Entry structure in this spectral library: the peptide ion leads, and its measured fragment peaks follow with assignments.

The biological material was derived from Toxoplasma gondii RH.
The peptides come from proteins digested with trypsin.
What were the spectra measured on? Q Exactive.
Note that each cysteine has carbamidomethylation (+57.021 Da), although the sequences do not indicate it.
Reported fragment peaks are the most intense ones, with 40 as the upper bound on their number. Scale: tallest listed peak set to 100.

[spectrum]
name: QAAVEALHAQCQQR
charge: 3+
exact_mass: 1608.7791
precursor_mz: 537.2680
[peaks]
129.103:20
136.077:20
141.067:7
143.118:34 <internal-AV-CO>
154.098:31
155.082:36
159.078:16
171.114:13 <internal-AV>
172.109:21 <a2>
175.119:30 <y1>
182.094:20 <b2-H2O>
183.077:19 <b2-NH3>
187.071:32
200.103:23 <b2>
201.088:12 <internal-EA>
209.103:12 <internal-HA>
229.119:7 <internal-VE>
258.108:11
300.157:17 <internal-AVE>
322.191:6
325.188:12
405.225:13
433.220:6
464.214:40 <y7(2+)>
481.244:15 <b5-H2O>
513.271:6
552.277:38 <b6-H2O>
556.279:13 <y9(2+)>
591.268:25 <y4>
599.288:16
611.793:12 <y10-H2O(2+)>
620.797:7 <y10(2+)>
665.363:26 <b7-H2O>
719.327:46 <y5>
790.362:100 <y6>
792.355:12
826.412:8
897.459:6
927.423:37 <y7>
1040.507:6 <y8>
Estimated confidence: very high, 99%

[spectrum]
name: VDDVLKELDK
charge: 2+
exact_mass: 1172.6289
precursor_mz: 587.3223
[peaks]
84.045:17 <imm E-H2O>
84.081:66 <imm K-NH3>
85.011:8
86.097:100 <imm L/I>
101.071:10
110.072:9
120.081:21
129.102:79 <y1-H2O>
130.087:35 <y1-NH3>
136.076:23
147.113:40 <y1>
160.043:21
164.107:27
169.098:21
175.120:35
178.054:42
182.130:45
187.108:48 <a2>
199.181:9
200.140:8
206.118:28
210.026:22
210.124:7
215.103:30 <b2>
224.128:8
242.186:9 <internal-LK>
258.145:8 <internal-KE>
262.141:21 <y2>
330.130:61 <b3>
332.110:47
375.226:20 <y3>
401.288:18
486.257:19 <y4-H2O>
504.266:19 <y4>
516.300:24
537.786:9 <y9(2+)>
569.149:8
632.359:23 <y5>
745.436:25 <y6>
959.548:8 <y8>
Estimated confidence: very high, 99%

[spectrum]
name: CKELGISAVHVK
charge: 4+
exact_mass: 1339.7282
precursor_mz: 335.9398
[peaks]
102.055:8 <imm E>
110.071:100 <imm H>
129.066:8
129.102:28 <y1-H2O>
130.087:10 <y1-NH3>
131.082:39
133.043:11 <a1>
143.118:76
147.113:11 <y1>
159.077:12
164.107:10
164.120:7
166.061:28
171.113:8
175.119:18
209.141:29
217.133:15
220.109:15
237.135:53
246.181:13 <y2>
262.669:17
288.203:11
289.134:15 <b2>
308.172:9 <internal-AVH>
318.121:7
319.105:8
320.693:8 <y6(2+)>
383.240:26 <y3>
384.728:9
387.271:19
395.205:19 <internal-SAVH>
418.177:21 <b3>
482.310:20 <y4>
494.273:11
524.332:23
525.327:6
553.347:13 <y5>
588.281:8 <b5>
640.380:25 <y6>
671.398:13
Estimated confidence: very high, 99%

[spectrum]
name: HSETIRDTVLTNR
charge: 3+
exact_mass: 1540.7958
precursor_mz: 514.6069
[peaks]
110.071:100 <imm H>
115.086:4
120.081:7
129.102:33
130.087:5
136.076:6
145.098:7
147.113:7
158.093:7 <y1-NH3>
169.134:11
171.113:17
173.093:9
173.128:4
175.119:22 <y1>
183.113:5
197.129:12
199.108:22
217.082:5 <internal-SE>
225.099:7 <b2>
240.134:5
280.166:9
298.176:23
369.224:7
381.215:7
395.194:5
399.224:4
413.204:23
482.310:6
496.240:16
503.295:6 <y4>
508.604:9 <parent-H2O(3+)>
572.303:6
594.838:4 <y10(2+)>
621.330:5
659.364:8 <y11(2+)>
702.877:28 <y12(2+)>
707.864:7
757.368:6
818.435:4 <y7>
856.431:4
Estimated confidence: very high, 99%

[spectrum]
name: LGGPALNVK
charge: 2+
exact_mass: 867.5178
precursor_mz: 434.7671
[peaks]
70.065:15 <imm P>
72.081:7 <imm V>
86.097:100 <imm L/I>
127.087:7
129.103:3 <y1-H2O>
143.118:3 <a2>
147.113:3 <y1>
171.113:11 <b2>
175.120:3
183.113:3
210.862:3
228.134:10 <b3>
305.823:3
321.203:6 <y6(2+)>
329.685:3
360.223:5 <y3>
473.311:3 <y4>
527.263:3
544.346:3 <y5>
Estimated confidence: very high, 99%